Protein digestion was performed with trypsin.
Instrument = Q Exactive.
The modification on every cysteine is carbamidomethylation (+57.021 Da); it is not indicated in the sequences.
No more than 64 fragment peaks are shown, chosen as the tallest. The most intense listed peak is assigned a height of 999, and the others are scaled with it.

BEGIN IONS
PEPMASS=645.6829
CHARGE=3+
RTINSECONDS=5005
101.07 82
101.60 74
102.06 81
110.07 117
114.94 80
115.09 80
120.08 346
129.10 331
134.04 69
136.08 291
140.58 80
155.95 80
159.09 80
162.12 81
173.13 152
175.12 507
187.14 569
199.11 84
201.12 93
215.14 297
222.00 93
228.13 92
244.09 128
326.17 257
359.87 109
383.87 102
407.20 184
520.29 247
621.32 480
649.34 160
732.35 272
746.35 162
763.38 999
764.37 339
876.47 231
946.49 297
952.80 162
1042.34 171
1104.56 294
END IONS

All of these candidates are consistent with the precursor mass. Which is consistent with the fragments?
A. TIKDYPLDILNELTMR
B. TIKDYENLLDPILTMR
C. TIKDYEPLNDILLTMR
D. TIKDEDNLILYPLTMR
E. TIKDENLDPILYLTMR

A fits best. How many b and y ions match? 10 for A, 5 for B, 5 for C, 4 for D and 4 for E.

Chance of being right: 99%
Ion assignments: y6 at 763.38; a2 at 187.14; y1 at 175.12; b5 at 621.32; b8 at 946.49; b2 at 215.14; y9 at 1104.56; immonium Y at 136.08; internal PLD at 326.17; y4 at 520.29; y7 at 876.47; y3 at 407.20; y6-NH3 at 746.35; y5 at 649.34; internal NE at 244.09; internal LN at 228.13; immonium E at 102.06